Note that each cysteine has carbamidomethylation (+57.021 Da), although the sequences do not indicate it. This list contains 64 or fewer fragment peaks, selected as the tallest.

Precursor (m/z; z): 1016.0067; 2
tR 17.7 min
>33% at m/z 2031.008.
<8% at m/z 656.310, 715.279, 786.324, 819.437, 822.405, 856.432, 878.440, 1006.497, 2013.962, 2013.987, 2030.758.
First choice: YLNQHSLLEDSSQLDLR (confidence 60%)
Observed mass: 2029.999 Da
Assigned peaks: 656.310 [b5]; 856.432 [b7]; 2031.008 [prec]

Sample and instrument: The sample analysed here came from Akkermansia muciniphila ATCC BAA-835. The peptides result from digestion with trypsin. The instrument was timsTOF Pro.